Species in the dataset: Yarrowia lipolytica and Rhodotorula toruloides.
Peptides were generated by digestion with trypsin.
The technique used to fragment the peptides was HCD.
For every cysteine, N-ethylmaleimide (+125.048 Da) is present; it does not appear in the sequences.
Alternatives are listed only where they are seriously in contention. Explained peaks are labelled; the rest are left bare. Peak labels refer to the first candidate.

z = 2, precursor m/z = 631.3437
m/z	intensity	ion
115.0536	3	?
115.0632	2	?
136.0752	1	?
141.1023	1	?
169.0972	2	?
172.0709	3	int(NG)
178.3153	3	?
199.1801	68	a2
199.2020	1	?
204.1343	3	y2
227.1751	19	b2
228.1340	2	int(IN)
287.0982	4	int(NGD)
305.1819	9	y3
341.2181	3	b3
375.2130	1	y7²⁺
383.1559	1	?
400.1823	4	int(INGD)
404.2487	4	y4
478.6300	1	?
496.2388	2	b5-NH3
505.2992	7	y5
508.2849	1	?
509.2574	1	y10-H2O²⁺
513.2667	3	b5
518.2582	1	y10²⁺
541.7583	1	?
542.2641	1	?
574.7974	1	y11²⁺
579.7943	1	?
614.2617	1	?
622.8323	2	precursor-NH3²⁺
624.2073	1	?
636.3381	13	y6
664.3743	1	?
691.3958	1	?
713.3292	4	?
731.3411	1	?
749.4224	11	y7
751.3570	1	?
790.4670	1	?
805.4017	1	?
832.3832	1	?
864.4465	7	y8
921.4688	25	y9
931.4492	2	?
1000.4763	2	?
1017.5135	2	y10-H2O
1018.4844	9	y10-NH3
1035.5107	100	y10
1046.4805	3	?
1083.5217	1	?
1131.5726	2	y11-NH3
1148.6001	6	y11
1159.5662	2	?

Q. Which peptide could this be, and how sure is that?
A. LINGDIMTVTGK (confidence 0.99)

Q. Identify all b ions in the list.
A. b2, b3 and b5.

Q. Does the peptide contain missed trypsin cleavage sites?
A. No missed sites.